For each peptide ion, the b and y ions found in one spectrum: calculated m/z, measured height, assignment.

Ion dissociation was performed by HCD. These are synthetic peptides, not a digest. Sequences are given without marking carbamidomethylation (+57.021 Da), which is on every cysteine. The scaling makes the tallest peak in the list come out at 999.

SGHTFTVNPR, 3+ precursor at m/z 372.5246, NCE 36
136.589 57 y2(2+)
145.061 15 b2
175.119 879 y1
243.145 7 y4(2+)
272.172 999 y2
282.120 374 b3
316.145 13 b6(2+)
383.167 285 b4
386.215 772 y3
485.283 311 y4
530.236 87 b5
586.331 55 y5
631.283 55 b6
733.399 7 y6
834.447 10 y7

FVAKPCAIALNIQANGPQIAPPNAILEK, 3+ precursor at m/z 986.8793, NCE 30
147.113 37 y1
247.144 60 b2
276.155 27 y2
318.181 46 b3
389.239 85 y3
441.258 31 y8(2+)
444.244 15 b8(2+)
446.276 14 b4
479.763 57 b9(2+)
502.324 37 y4
536.305 39 b10(2+)
573.361 17 y5
593.326 44 b11(2+)
645.874 71 y12(2+)
649.868 45 b12(2+)
687.404 15 y6
749.416 16 b14(2+)
774.397 37 b7
784.456 73 y7
806.437 18 b15(2+)
834.948 41 b16(2+)
881.509 999 y8
887.481 112 b8
952.546 438 y9
958.518 102 b9
1065.630 81 y10
1071.602 93 b10
1185.645 95 b11
1290.742 69 y12
1298.729 56 b12
1347.763 41 y13
1426.787 41 b13
1461.806 18 y14
1497.825 17 b14
1611.868 14 b15

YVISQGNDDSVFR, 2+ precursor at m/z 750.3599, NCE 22
175.119 56 y1
263.139 976 b2
322.187 119 y2
376.223 351 b3
421.256 32 y3
463.255 117 b4
508.288 88 y4
519.236 113 y9(2+)
562.752 166 y10(2+)
591.314 132 b5
619.294 898 y11(2+)
623.315 80 y5
648.335 29 b6
668.828 34 y12(2+)
738.342 73 y6
762.378 7 b7
852.385 116 y7
877.405 29 b8
909.406 814 y8
992.432 23 b9
1037.465 294 y9
1124.497 999 y10
1178.532 19 b11
1237.581 479 y11
1325.601 10 b12
1336.649 10 y12

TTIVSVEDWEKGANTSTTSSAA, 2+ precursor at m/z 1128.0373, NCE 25
316.187 848 b3
335.156 190 y4
415.255 999 b4
436.204 639 y5
537.251 528 y6
624.284 651 y7
725.331 226 y8
816.399 280 b15(2+)
839.374 537 y9
845.425 627 b8
859.915 219 b16(2+)
910.411 614 y10
970.448 228 y19(2+)
1004.479 515 b19(2+)
1083.513 242 b21(2+)
1095.528 810 y12
1160.547 295 b10
1224.570 295 y13
1416.701 849 b13
1530.743 578 b14
1631.791 258 b15
1718.823 208 b16

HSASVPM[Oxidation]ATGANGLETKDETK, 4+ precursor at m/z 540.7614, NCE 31
147.113 407 y1
225.098 200 b2
248.160 380 y2
290.148 306 b6(2+)
296.135 65 b3
361.190 95 y6(2+)
363.666 189 b7(2+)
383.167 149 b4
399.184 83 b8(2+)
449.708 62 b9(2+)
478.219 505 b10(2+)
482.236 999 b5
492.230 121 y4
510.764 100 y9(2+)
560.270 544 y16(3+)
567.786 89 y10(2+)
620.325 81 y5
631.815 366 y12(2+)
682.339 304 y13(2+)
717.857 399 y14(2+)
721.373 192 y6
726.324 184 b7
850.415 159 y7

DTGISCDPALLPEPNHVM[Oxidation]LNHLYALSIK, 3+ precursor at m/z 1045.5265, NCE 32
147.113 103 y1
217.082 135 b2
260.197 40 y2
274.103 450 b3
347.229 179 y3
387.187 276 b4
460.313 115 y4
474.219 159 b5
531.350 168 y5
634.250 59 b6
694.413 133 y6
749.277 84 b7
777.927 47 y13(2+)
807.497 74 y7
883.475 550 y15(2+)
917.367 54 b9
944.556 50 y8
947.996 59 y16(2+)
996.522 999 y17(2+)
1030.451 115 b10
1053.064 435 y18(2+)
1058.599 49 y9
1109.606 132 y19(2+)
1143.535 67 b11
1145.125 58 y20(2+)
1171.683 63 y10
1193.651 641 y21(2+)
1251.165 89 y22(2+)
1318.719 100 y11
1331.180 56 y23(2+)
1374.696 178 y24(2+)
1417.787 71 y12
1765.942 56 y15
1992.037 97 y17

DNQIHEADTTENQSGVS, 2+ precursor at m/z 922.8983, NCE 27
205.118 209 y2
230.077 66 b2
262.140 72 y3
349.172 308 y4
358.136 235 b3
471.220 84 b4
477.230 121 y5
512.720 46 b9(2+)
563.244 47 b10(2+)
591.273 168 y6
608.279 152 b5
627.765 127 b11(2+)
684.787 261 b12(2+)
737.321 321 b6
748.816 874 b13(2+)
792.332 494 b14(2+)
808.358 469 b7
808.363 469 y15(2+)
820.843 256 b15(2+)
821.364 270 y8
870.377 191 b16(2+)
922.411 999 y9
1024.433 392 b9
1108.475 59 y11
1125.481 170 b10
1237.518 81 y12
1254.523 603 b11
1368.566 345 b12
1496.625 301 b13

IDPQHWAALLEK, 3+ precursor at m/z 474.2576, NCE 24
147.113 23 y1
229.118 249 b2
276.155 15 y2
389.239 12 y3
415.742 8 y7(2+)
484.272 58 y8(2+)
502.324 14 y4
548.301 15 y9(2+)
573.361 32 y5
596.827 999 y10(2+)
644.398 29 y6
654.341 279 y11(2+)
830.477 36 y7
919.442 9 b8
967.536 61 y8

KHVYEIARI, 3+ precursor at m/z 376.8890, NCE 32
132.102 20 y1
133.584 4 b2(2+)
180.124 5 y3(2+)
183.118 4 b3(2+)
236.666 21 y4(2+)
264.650 7 b4(2+)
266.161 133 b2
288.203 53 y2
329.171 24 b5(2+)
359.240 999 y3
365.230 189 b3
472.324 538 y4
528.293 46 b4
601.367 290 y5
657.336 61 b5
764.430 49 y6

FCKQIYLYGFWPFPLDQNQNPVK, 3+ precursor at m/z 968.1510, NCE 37
147.113 241 y1
246.181 67 y2
308.106 278 b2
343.234 481 y3
436.201 96 b3
457.277 257 y4
564.260 364 b4
576.804 394 y10(2+)
585.336 157 y5
650.338 100 y11(2+)
677.344 208 b5
699.378 214 y6
827.437 308 y7
840.407 187 b6
942.464 500 y8
953.491 111 b7
1038.508 86 b16(2+)
1055.548 290 y9
1152.601 999 y10
1173.576 110 b9
1299.669 148 y11
1320.645 54 b10
1396.722 468 y12

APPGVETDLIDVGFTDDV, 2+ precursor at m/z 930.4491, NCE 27
118.086 105 y1
169.097 104 b2
233.113 259 y2
422.240 157 b5
449.188 517 y4
653.278 324 y6
880.441 404 b9
993.525 872 b10
1108.552 829 b11
1207.620 999 b12
1264.642 439 b13

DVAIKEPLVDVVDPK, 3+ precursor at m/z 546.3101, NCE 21
147.113 54 y1
215.103 379 b2
244.166 418 y2
286.140 117 b3
377.211 89 b7(2+)
386.216 56 y7(2+)
399.224 49 b4
433.753 53 b8(2+)
458.261 122 y4
483.287 50 b9(2+)
491.284 39 y9(2+)
540.800 68 b10(2+)
555.806 39 y10(2+)
557.329 88 y5
619.853 144 y11(2+)
656.361 41 b6
672.356 498 y6
676.395 212 y12(2+)
711.914 999 y13(2+)
753.414 70 b7
771.425 240 y7
866.498 349 b8
981.562 47 y9
1080.594 49 b10
1179.662 113 b11